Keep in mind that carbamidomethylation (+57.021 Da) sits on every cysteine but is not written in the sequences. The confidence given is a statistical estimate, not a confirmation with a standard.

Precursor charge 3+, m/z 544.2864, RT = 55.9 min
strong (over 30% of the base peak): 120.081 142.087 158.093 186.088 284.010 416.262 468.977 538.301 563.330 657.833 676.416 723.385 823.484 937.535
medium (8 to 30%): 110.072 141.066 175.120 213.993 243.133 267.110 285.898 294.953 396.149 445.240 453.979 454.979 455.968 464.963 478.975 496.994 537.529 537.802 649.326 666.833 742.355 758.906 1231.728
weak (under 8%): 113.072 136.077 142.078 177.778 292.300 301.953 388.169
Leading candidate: NALEEHNFLFQLR 0.99
Elemental formula: C74H111N21O21
Calculated monoisotopic mass: 1629.8263 Da
Explained intensity: 60%
Source protein: Trafficking protein particle complex subunit 14 (TRAPPC14, Q8WVR3)
Position in protein: 308-320
Taxon: Homo sapiens
Neutral mass: 1629.837 Da
Order not fixed by the main ion series: Q11-L12
Fragment annotation:
- 563.33: y4
- 158.09: a2
- 676.42: y5
- 937.54: y7
- 723.39: y11^2
- 823.48: y6
- 120.08: immonium F
- 657.83: y10-H2O^2
- 186.09: b2
- 416.26: y3
- 267.11: EH internal
- 110.07: immonium H
- 175.12: y1
- 758.91: y12^2
- 666.83: y10^2
- 537.80: y8^2
- 243.13: LE internal

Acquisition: Biological source: Homo sapiens. Peptide fragmentation: HCD.